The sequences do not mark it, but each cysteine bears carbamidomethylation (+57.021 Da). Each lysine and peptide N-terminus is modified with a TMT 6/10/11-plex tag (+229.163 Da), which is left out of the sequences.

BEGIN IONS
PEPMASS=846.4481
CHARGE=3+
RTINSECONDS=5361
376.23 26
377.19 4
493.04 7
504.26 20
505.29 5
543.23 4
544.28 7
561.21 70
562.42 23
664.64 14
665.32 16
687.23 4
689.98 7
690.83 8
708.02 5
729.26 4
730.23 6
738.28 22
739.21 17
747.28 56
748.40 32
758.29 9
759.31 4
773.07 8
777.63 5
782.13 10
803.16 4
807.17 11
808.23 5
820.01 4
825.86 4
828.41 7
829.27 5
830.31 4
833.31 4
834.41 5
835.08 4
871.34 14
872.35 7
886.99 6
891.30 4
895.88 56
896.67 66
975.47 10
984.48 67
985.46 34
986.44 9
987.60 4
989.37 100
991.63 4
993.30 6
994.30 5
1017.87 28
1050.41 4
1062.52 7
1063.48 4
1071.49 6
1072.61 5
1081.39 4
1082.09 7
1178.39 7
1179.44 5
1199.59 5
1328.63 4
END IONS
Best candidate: QEEAALISQEFSEVWGQK (prob. 99%)
Error: +0.4 ppm | Matched intensity: 68% | Cleavages seen: 13 of 17
Annotated peaks: y1 = 376.23, y1 iso1 = 377.19, y2 = 504.26, y2 iso1 = 505.29, y3-H2O = 543.23, y3-NH3 = 544.28, y3 = 561.21, b10^2 = 665.32, b4 = 687.23, b11^2 = 738.28, y4 = 747.28, y4 iso1 = 748.40, b5 = 758.29, b5 iso1 = 759.31, b12-H2O^2 = 773.07, b12^2 = 782.13, y5-H2O = 828.41, y5-H2O iso1 = 829.27, b6 = 871.34, b6 iso1 = 872.35, b14^2 = 895.88, y6 = 975.47, b7 = 984.48, b7 iso1 = 985.46, b15^2 = 989.37, y7 = 1062.52, y7 iso1 = 1063.48, b8 = 1071.49, b8 iso1 = 1072.61, b9 = 1199.59, b10 = 1328.63

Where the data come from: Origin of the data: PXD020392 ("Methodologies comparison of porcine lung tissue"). The sample under study is from Sus scrofa domesticus. Sample details: material: lung tissue; tmt mix: control and hydrogen sulfide inhalation lung samples; fraction: fraction 4. Enzyme used for proteolysis: trypsin. Fragmentation was carried out by CID, with Orbitrap Fusion Lumos as the instrument. The fragment scans are low resolution (about ±0.5 m/z).